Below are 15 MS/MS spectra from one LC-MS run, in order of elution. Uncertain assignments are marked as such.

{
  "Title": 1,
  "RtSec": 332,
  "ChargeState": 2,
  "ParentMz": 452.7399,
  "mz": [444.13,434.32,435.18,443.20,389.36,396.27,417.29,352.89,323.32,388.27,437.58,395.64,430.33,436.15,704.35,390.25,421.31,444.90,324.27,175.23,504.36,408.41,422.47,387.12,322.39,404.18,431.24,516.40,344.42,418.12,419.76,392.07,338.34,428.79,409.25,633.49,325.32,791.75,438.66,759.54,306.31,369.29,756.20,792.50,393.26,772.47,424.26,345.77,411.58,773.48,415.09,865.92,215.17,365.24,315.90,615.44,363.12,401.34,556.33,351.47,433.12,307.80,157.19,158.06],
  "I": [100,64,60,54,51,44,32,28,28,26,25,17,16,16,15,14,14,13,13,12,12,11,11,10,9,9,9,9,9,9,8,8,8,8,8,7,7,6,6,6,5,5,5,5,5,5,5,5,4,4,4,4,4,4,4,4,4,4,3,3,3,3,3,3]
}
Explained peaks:
444.13 precursor-H2O²⁺
389.36 y3
396.27 y7²⁺
352.89 y6²⁺
704.35 y6
390.25 y3 iso1
504.36 y4
516.40 b5
633.49 y5
772.47 b7
615.44 y5-H2O
401.34 b4
Possible sequences:
1. ISAEDKKN - strong

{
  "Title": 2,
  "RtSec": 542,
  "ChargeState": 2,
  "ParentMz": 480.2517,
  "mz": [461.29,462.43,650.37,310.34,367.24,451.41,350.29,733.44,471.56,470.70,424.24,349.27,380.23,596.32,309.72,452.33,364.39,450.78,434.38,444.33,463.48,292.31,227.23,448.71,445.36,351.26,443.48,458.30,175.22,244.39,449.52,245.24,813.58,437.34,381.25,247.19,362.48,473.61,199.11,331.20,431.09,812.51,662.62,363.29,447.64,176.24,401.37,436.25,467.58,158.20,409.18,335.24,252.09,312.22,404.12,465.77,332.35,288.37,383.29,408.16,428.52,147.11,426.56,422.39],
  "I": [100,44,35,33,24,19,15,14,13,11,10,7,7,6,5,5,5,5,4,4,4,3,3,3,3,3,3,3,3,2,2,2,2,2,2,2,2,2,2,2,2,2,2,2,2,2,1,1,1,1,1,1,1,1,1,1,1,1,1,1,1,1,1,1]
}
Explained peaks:
461.29 b4-NH3
650.37 b6
310.34 y2
367.24 y6²⁺
733.44 y6
471.56 precursor-H2O²⁺
596.32 y5
364.39 b3
292.31 y2-H2O
227.23 b2
813.58 b7
Possible sequences:
1. LIHNGDYK - very weak

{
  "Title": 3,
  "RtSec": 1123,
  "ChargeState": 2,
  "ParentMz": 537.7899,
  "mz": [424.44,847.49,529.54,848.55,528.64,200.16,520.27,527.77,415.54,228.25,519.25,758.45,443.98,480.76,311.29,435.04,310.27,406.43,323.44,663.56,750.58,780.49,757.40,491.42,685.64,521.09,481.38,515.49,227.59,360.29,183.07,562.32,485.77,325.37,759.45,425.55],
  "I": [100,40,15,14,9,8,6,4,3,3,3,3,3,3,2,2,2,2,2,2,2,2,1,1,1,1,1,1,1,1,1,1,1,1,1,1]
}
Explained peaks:
424.44 y8²⁺
847.49 y8
848.55 y8 iso1
528.64 precursor-H2O²⁺
200.16 a2
415.54 y8-H2O²⁺
228.25 b2
480.76 y9²⁺
323.44 y6-H2O²⁺
Possible sequences:
1. NLPSTAMGKR - strong

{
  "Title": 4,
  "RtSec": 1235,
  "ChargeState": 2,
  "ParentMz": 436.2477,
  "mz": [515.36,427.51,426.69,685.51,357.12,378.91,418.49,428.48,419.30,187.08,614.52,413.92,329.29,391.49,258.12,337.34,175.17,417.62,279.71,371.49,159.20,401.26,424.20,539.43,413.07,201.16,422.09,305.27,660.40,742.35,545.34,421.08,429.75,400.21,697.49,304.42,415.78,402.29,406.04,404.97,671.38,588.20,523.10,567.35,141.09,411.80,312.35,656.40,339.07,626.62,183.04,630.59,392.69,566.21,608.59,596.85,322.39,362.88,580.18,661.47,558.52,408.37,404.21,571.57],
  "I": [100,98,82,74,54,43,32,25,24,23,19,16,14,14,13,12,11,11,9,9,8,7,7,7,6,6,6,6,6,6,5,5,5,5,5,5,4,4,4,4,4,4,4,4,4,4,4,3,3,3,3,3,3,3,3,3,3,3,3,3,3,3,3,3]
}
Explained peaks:
515.36 y5
427.51 precursor-H2O²⁺
685.51 y7
357.12 b4
418.49 y4
187.08 b2
614.52 y6
258.12 b3
159.20 a2
401.26 y4-NH3
305.27 y3
567.35 b6
Possible sequences:
1. GEAVPITGK - moderate

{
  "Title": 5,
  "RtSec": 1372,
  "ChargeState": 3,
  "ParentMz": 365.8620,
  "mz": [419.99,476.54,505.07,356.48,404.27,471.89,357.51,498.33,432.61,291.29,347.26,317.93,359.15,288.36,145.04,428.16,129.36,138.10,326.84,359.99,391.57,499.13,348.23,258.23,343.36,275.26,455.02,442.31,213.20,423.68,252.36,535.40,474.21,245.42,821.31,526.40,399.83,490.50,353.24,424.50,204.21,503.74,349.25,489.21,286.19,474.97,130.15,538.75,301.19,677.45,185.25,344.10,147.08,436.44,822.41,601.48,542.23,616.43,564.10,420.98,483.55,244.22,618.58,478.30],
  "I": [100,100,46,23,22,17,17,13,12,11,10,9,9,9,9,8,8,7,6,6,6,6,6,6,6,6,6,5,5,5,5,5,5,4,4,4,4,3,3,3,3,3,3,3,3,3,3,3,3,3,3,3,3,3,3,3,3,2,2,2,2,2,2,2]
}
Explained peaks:
419.99 y7²⁺
476.54 y8²⁺
505.07 y9²⁺
317.93 y8³⁺
145.04 b2
275.26 y2
489.21 y4
147.08 y1
478.30 b5
Possible sequences:
1. SGLGYEVDKK - strong

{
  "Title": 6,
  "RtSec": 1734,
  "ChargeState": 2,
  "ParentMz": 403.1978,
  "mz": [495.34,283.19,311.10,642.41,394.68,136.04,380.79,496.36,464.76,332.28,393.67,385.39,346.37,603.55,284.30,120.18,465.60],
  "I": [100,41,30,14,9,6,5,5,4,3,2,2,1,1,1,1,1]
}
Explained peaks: none
Possible sequences: no confident match

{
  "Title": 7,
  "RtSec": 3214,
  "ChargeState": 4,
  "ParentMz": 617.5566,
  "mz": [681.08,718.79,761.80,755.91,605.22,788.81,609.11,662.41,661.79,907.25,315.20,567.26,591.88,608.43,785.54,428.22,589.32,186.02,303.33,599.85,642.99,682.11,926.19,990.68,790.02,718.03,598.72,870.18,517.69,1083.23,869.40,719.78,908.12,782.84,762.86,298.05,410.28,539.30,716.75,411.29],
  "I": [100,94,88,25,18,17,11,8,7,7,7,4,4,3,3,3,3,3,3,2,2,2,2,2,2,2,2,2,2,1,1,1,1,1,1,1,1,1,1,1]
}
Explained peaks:
681.08 y17³⁺
718.79 y18³⁺
761.80 y19³⁺
605.22 y14³⁺
661.79 y16³⁺
907.25 y14²⁺
315.20 b3
428.22 b4
186.02 b2
303.33 y2
642.99 y15³⁺
Possible sequences:
1. NAELGGIPHYEHDENLFLDKR - very strong

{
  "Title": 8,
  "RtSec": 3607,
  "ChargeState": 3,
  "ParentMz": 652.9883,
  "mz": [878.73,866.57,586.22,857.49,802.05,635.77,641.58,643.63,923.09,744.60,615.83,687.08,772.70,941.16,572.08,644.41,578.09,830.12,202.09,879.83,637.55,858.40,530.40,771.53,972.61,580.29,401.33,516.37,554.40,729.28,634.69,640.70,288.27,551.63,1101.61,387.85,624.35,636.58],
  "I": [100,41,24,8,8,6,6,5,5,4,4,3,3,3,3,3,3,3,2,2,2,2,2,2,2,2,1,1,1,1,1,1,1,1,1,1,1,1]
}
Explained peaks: none
Possible sequences: no confident match

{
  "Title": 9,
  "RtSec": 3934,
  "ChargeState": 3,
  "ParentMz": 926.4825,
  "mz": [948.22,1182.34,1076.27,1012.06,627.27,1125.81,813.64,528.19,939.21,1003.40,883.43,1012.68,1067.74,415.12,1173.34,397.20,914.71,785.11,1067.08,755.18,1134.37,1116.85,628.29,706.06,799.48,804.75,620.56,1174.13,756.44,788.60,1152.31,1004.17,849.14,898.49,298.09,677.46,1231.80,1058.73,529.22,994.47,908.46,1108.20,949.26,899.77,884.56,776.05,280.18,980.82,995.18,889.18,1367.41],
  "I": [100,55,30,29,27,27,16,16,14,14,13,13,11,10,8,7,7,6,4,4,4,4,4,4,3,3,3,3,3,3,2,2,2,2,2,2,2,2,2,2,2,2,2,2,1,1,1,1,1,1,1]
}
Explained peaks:
948.22 y19²⁺
1182.34 y23²⁺
1076.27 y21²⁺
1012.06 y20²⁺
627.27 b6
1125.81 y22²⁺
813.64 y16²⁺
528.19 b5
939.21 y19-H2O²⁺ or y19-NH3²⁺
1003.40 y20-NH3²⁺ or y20-H2O²⁺
883.43 b8
415.12 b4
1173.34 y23-H2O²⁺ or y23-NH3²⁺
397.20 b4-H2O
785.11 y15²⁺
1067.08 y21-H2O²⁺
628.29 b6 iso1
706.06 y13²⁺
799.48 y7
756.44 y14²⁺
788.60 y23³⁺
898.49 y8
298.09 b3-H2O
677.46 y12²⁺
1231.80 y24²⁺
529.22 b5 iso1
884.56 b8 iso1
Possible sequences:
1. [+42.0106]-ATTVIVQQPTAGGTGNPLMVSTIEGHR - very strong

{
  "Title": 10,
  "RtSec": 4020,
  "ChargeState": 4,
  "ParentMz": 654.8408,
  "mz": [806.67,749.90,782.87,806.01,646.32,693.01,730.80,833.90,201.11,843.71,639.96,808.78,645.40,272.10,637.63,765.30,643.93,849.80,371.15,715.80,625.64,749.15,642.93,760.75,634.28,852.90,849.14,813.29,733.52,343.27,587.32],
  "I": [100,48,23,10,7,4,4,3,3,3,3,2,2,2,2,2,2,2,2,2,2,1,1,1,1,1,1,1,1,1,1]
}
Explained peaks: none
Possible sequences: unassigned

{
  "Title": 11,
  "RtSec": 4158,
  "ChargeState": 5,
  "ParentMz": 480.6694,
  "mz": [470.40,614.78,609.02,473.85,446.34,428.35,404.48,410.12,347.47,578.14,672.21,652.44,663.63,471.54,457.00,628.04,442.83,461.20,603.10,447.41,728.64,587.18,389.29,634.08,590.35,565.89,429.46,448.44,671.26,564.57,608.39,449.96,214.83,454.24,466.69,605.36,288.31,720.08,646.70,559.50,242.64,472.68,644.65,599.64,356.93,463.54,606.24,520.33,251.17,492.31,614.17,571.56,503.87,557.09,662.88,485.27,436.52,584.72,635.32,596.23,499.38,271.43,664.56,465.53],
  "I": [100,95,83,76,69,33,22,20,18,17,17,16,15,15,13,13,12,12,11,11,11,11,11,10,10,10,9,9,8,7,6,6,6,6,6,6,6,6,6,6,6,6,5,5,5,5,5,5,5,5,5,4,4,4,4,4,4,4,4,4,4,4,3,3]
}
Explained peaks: none
Possible sequences: unassigned

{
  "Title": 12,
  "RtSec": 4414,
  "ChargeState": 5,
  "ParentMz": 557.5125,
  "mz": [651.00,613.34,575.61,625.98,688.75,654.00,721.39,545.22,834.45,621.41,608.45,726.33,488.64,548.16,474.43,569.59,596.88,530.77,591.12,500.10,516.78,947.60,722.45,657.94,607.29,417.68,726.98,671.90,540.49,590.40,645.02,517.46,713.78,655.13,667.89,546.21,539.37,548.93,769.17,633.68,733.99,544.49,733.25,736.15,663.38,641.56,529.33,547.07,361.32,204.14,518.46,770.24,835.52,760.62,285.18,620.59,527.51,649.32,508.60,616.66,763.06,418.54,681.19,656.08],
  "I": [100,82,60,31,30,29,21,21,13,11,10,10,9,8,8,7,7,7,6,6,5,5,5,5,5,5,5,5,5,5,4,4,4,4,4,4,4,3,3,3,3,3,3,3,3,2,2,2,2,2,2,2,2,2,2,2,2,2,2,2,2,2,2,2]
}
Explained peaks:
651.00 y17³⁺
613.34 y16³⁺
575.61 y15³⁺
688.75 y18³⁺
721.39 b8
608.45 b7
726.33 y19³⁺
947.60 b10
722.45 b8 iso1
285.18 b4
Possible sequences:
1. VGGAPPELILIGKGGEELERIELEHK - strong

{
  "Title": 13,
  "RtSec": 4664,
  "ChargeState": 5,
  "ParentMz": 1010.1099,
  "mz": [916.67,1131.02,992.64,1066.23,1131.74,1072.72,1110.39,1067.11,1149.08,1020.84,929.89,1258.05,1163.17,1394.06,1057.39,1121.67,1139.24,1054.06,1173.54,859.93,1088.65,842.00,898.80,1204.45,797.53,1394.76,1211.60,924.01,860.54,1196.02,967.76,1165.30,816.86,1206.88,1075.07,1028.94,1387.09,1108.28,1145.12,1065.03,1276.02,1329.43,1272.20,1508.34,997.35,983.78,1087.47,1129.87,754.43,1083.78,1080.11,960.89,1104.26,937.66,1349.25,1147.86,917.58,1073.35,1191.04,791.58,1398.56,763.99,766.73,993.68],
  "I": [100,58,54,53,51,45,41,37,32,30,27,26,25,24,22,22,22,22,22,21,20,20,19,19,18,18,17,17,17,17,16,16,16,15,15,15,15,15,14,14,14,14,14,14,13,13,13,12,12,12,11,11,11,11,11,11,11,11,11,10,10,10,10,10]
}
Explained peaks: none
Possible sequences: no peptide assigned

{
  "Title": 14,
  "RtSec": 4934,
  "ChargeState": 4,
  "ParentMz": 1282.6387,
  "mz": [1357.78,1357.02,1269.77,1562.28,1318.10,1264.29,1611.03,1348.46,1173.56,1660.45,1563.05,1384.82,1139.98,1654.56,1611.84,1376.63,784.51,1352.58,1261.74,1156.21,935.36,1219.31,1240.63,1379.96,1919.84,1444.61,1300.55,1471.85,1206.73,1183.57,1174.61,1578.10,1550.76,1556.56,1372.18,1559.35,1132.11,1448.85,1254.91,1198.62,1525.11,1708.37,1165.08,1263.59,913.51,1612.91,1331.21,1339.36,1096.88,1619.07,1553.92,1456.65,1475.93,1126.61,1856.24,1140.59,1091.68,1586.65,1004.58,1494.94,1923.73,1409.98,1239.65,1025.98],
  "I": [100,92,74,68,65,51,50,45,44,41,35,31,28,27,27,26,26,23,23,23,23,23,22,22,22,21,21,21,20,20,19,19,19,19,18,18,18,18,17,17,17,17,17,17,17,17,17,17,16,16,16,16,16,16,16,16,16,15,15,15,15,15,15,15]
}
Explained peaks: none
Possible sequences: no reliable match

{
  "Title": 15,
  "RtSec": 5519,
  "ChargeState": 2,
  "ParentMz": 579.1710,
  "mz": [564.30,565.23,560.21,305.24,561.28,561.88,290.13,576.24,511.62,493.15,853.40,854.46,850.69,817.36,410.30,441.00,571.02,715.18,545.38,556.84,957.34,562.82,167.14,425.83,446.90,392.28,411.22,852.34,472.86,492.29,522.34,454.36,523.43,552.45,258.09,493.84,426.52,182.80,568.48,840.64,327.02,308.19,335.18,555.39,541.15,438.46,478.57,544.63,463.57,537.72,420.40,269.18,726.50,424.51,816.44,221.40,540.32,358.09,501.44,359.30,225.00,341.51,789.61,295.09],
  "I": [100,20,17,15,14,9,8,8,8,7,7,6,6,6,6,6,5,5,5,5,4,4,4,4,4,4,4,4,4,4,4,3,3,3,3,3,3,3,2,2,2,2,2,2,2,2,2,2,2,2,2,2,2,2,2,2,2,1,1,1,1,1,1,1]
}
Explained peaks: none
Possible sequences: not identified

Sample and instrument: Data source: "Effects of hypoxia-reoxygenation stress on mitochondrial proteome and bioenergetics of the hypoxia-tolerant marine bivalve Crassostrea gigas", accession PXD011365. The material is from Magallana gigas. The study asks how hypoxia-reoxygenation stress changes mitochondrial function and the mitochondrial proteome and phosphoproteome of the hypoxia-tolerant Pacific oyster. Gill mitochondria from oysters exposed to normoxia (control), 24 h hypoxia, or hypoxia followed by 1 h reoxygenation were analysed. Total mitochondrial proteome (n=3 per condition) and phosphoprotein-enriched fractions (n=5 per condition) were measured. Sample conditions: material: gill mitochondria. Protein cleavage by trypsin. Dissociation method: CID. Fragments were measured at unit resolution, so match them within 0.5 m/z.